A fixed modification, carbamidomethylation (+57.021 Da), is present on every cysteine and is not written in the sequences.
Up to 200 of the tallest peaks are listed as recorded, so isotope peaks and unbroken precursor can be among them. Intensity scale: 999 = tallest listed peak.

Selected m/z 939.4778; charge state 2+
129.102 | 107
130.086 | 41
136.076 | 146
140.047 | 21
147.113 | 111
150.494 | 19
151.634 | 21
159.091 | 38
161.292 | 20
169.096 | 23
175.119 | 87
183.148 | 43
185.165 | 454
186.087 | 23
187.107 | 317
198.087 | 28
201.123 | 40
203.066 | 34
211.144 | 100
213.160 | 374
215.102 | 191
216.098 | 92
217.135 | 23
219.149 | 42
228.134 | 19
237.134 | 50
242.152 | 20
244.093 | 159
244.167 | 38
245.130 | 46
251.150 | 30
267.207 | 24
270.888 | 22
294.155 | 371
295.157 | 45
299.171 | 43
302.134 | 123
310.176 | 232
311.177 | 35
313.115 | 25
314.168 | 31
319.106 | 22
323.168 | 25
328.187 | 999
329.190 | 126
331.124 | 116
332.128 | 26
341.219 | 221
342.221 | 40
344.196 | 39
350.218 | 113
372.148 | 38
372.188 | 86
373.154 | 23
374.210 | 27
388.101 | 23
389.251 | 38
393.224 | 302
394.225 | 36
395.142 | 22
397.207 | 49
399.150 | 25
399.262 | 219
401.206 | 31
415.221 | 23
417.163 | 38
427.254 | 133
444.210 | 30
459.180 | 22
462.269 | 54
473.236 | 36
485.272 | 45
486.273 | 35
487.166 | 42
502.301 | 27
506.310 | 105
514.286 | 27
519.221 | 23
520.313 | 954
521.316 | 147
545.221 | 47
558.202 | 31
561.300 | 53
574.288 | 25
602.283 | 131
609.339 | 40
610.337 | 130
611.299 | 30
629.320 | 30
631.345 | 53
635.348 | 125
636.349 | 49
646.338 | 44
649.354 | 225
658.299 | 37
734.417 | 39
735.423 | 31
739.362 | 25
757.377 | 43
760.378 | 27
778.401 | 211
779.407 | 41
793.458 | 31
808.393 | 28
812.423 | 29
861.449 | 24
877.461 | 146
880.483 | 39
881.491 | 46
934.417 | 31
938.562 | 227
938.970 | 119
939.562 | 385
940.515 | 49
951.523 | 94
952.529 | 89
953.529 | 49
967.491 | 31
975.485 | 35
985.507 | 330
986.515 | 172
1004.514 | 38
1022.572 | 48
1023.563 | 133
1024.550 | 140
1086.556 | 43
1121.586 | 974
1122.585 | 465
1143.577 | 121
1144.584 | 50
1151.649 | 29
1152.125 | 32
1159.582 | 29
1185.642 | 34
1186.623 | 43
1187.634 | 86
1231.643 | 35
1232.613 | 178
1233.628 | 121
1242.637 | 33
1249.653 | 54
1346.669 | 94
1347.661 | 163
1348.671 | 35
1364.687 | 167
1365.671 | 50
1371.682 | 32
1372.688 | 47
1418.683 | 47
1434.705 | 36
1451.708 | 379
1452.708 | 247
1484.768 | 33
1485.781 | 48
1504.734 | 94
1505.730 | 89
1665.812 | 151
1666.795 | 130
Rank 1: IVDVSDQPFVEEPLYK
Conf.: firm
Modified residues: none; Theoretical neutral mass: 1876.9458 Da; Mass error: -2.6 ppm; Cleavages seen: 13 of 15; Protein's organism: Nematostella vectensis; Neutral mass: 1876.941 Da; Order not shown by the fragments: I1-V2, P13-L14
Annotation: 129.102 [y1-H2O], 130.086 [y1-NH3], 136.076 [immonium Y], 147.113 [y1], 169.096 [int. VS-H2O], 183.148 [int. PL-CO], 185.165 [a2], 187.107 [int. VS], 203.066 [int. SD], 211.144 [int. PL], 213.160 [b2], 215.102 [int. VD], 217.135 [int. PF-CO], 245.130 [int. PF], 302.134 [int. DVS], 310.176 [y2], 311.177 [y2 isotope], 313.115 [int. SDQ-H2O], 328.187 [b3], 329.190 [b3 isotope], 331.124 [int. SDQ], 332.128 [int. SDQ isotope], 344.196 [int. PFV], 374.210 [int. PLY], 399.262 [a4], 401.206 [int. VDVS], 417.163 [int. DVSD], 427.254 [b4], 473.236 [int. PFVE], 502.301 [y4-H2O], 514.286 [b5], 520.313 [y4], 521.316 [y4 isotope], 561.300 [y9++], 602.283 [int. PFVEE], 611.299 [b6-H2O], 629.320 [b6], 631.345 [y5-H2O], 649.354 [y5], 739.362 [b7-H2O], 757.377 [b7], 760.378 [y6-H2O], 778.401 [y6], 779.407 [y6 isotope], 877.461 [y7], 1024.550 [y8], 1121.586 [y9], 1122.585 [y9 isotope], 1231.643 [y10-H2O], 1232.613 [y10-NH3], 1249.653 [y10], 1346.669 [y11-H2O], 1347.661 [y11-NH3], 1348.671 [y11-NH3 isotope], 1364.687 [y11], 1434.705 [y12-NH3], 1451.708 [y12], 1452.708 [y12 isotope], 1665.812 [y14]
Probable second peptide in the scan: NEQSACYAASAIGYLTR (2+, m/z 937.94): 175.119 [y1], 244.093 [b2], 389.251 [y3], 609.339 [y5], 793.458 [y7], 880.483 [y8], 951.523 [y9]

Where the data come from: The sample analysed here came from Nematostella vectensis. Cleaved with trypsin. Fragment spectra were generated by HCD and measured on Q Exactive.